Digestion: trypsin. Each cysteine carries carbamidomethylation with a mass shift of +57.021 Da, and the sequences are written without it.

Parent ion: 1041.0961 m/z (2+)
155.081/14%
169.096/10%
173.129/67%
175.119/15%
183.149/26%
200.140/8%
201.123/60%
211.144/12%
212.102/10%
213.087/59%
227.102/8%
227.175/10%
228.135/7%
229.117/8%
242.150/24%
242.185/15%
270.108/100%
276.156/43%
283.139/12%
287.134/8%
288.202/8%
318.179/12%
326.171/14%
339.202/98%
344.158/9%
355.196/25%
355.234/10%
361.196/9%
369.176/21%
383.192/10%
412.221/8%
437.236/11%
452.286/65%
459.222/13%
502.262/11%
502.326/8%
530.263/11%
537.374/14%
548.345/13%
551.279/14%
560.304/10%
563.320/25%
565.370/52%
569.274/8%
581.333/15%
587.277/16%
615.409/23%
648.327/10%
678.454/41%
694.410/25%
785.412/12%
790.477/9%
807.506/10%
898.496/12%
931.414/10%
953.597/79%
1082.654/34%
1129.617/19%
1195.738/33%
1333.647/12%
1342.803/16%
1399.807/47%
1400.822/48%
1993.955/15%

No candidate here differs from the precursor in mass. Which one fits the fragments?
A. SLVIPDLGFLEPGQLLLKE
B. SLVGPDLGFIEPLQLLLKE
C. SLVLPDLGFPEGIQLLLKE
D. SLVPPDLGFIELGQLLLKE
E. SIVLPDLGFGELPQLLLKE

The peptide is SLVGPDLGFIEPLQLLLKE (B).

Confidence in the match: almost certain
Assigned peaks: 173.13 = a2; 201.12 = b2; 270.11 = GPD internal; 276.16 = y2; 318.18 = LGF internal; 326.17 = PDL internal; 339.20 = b4-H2O; 355.23 = LQL internal; 369.18 = VGPD internal; 383.19 = GPDL internal; 452.29 = PLQL internal; 502.33 = y4; 530.26 = PDLGF internal; 551.28 = b6-H2O; 565.37 = PLQLL internal; 615.41 = y5; 678.45 = PLQLLL internal; 953.60 = y8; 1082.65 = y9; 1195.74 = y10; 1342.80 = y11; 1399.81 = y12; 1400.82 = y12 isotope